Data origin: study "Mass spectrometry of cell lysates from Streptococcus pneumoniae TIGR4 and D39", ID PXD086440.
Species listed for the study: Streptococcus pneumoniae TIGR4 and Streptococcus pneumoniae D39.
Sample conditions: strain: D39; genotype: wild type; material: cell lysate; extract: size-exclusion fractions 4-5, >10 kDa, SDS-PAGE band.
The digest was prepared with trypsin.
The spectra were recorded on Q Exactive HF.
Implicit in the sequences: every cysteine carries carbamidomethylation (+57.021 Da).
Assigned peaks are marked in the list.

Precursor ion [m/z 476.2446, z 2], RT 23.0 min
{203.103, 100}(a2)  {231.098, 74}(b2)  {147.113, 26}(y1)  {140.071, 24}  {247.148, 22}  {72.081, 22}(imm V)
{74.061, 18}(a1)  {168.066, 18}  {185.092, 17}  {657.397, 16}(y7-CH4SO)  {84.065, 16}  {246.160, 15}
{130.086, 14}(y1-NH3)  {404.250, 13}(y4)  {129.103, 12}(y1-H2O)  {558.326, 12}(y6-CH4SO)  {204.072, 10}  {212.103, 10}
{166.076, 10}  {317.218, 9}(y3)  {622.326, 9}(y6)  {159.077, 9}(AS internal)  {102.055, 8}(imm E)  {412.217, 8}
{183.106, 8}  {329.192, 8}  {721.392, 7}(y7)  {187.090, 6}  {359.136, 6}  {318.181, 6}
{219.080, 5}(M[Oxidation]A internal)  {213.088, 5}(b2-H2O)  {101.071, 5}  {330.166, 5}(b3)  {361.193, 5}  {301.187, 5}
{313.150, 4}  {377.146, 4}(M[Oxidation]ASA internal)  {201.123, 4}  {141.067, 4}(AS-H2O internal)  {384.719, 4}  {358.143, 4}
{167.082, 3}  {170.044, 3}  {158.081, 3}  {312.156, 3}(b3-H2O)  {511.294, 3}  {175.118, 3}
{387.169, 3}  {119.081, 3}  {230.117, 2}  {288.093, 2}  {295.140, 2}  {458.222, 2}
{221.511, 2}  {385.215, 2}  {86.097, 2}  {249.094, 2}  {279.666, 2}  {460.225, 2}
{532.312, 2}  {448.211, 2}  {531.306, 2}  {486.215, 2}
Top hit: TEVM[Oxidation]ASAVK (99%)
Modified residues: oxidation on M4 | Observed mass: 950.475 Da